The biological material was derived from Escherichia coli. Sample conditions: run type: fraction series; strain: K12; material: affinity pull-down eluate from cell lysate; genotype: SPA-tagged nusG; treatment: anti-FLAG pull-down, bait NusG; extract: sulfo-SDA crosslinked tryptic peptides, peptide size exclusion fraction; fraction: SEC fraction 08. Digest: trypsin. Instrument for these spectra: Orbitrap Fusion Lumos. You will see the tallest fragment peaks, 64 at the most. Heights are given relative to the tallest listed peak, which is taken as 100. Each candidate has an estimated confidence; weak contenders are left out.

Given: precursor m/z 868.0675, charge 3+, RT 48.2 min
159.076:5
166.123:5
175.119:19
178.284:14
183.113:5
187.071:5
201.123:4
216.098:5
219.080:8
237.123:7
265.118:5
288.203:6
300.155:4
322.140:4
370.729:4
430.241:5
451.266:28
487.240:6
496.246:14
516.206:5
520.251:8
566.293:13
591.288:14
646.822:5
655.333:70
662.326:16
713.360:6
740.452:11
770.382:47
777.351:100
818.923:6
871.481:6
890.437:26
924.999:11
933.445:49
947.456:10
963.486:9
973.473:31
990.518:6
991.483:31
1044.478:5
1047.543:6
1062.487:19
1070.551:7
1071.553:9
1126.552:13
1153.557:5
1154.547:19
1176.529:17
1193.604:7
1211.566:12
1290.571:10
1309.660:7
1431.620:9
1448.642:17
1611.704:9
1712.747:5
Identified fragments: y1+ +R at 175.119 | y2+ +L at 288.203 | y3+ +Y at 451.266 | y4+ +D at 566.293 | y5+ +F at 713.360 | y6+ +G at 770.382 | y7+ +Y at 933.445 | y8+ +E at 1062.487 | y9+ +N at 1176.529 | y10+ +N at 1290.571 | y12+ +GT at 1448.642 | y13+ +Y at 1611.704 | y14+ +T at 1712.747 | b4+ at 520.251 | b5+ +A at 591.288 | b6+ +A at 662.326 | b7+ +D at 777.351 | b8+ +I at 890.437 | b9+ +T at 991.483 | b9++ at 496.246 | b10+ +Y at 1154.547 | b11+ +G at 1211.566 | y8-H2O+ at 1044.478 | y12-NH3+ at 1431.620 | b9-H2O+ at 973.473 | b9-H2O++ at 487.240 | a9+ at 963.486 | a10+ at 1126.552 | internal-GT at 159.076 | internal-AD at 187.071 | internal-TN at 216.098 | internal-TY-CO at 237.123 | internal-TY at 265.118 | internal-ADI at 300.155 | internal-TYG at 322.140
Putative peptide: REAYAADITYGTNNEYGFDYLR
Match confidence: confident, 99%
Mods: none | Chemical formula: C116H164N30O39 | Calculated mass: 2601.1772 Da | Matched intensity: 73% | Bonds covered: 18 of 21 | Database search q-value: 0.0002 | From protein: Protein translocase subunit SecA (secA, Q8X996) | Taxon: Escherichia coli